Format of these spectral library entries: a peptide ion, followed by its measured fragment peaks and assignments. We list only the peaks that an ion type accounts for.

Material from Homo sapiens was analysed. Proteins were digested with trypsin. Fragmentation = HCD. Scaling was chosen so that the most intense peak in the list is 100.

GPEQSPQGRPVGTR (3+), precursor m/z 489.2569
127.087	44	a2
155.082	42	b2
175.120	7	y1
199.109	7	internal-PE-CO
226.119	4	internal-PQ
227.103	8	internal-PE
256.130	7	a3
266.114	4	b3-H2O
284.125	18	b3
333.190	3	y3
355.162	5	internal-PEQ
371.722	8	y7 2+
412.185	5	b4
435.750	5	y8 2+
470.250	24	y13 3+
475.765	11	y9-NH3 2+
483.257	3	prec-H2O 3+
483.586	4	prec-NH3 3+
484.278	78	y9 2+
518.791	4	y10-H2O 2+
519.283	6	y10-NH3 2+
527.794	100	y10 2+
529.311	20	y5
582.819	12	y11-H2O 2+
583.312	26	y11-NH3 2+
591.824	97	y11 2+
647.339	37	y12-H2O 2+
656.345	93	y12 2+
725.407	7	y7-NH3
853.470	4	y8-NH3
950.517	5	y9-NH3
Probability correct: 99%

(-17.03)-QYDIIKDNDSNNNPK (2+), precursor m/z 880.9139
129.103	53	y1-H2O
226.156	27	y2-H2O
242.187	10	internal-IK
244.167	67	y2
275.103	10	b2
341.185	7	y3-NH3
390.130	48	b3
475.222	91	a4
503.215	61	b4
573.266	48	y10 2+
586.296	8	y5
616.297	8	b5
629.804	30	y11 2+
673.332	42	y6
743.854	9	y13 2+
788.346	14	y7
859.429	11	b7
871.911	25	prec-H2O 2+
872.412	44	prec-NH3 2+
902.383	49	y8
1017.430	82	y9
1088.487	22	b9
1128.492	23	y10-NH3
1145.526	100	y10
1258.605	30	y11
1517.651	34	b13
Probability correct: 99%